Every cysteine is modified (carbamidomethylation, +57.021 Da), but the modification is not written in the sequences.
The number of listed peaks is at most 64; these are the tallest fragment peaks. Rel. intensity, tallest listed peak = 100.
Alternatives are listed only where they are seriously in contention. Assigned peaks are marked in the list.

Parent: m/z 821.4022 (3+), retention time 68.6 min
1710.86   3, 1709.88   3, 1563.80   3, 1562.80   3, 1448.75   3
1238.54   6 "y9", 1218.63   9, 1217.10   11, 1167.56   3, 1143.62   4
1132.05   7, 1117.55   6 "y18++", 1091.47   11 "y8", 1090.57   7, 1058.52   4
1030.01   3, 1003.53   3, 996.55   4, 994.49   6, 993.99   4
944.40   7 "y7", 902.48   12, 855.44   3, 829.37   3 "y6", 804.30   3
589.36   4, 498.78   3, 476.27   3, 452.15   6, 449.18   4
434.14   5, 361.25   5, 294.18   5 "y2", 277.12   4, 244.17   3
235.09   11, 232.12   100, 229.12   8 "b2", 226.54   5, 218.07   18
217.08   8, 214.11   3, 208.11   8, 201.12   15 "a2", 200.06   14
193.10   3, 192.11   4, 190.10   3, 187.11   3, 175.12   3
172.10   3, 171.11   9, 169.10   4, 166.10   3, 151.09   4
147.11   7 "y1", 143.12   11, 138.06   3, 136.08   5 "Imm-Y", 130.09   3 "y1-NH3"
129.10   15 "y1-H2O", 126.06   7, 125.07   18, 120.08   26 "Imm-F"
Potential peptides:
1. VEPIRKEDGSLFFDENYEFK | probable
Mods: none | Calculated monoisotopic mass: 2461.1802 Da | Mass error: +1.9 ppm | Bonds covered: 7 of 19 | Species: Fervidobacterium pennivorans | Neutral mass: 2461.185 Da | Order not fixed by the main ion series: V1-E2, P3-L11, E15-E18

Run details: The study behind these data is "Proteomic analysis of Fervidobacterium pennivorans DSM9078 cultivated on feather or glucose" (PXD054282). Source species: Fervidobacterium pennivorans DSM 9078. Experimental condition: strain: DSM 9078; genome: CP003260. Protease for the digest: trypsin. Mass spectrometer: Orbitrap Exploris 480.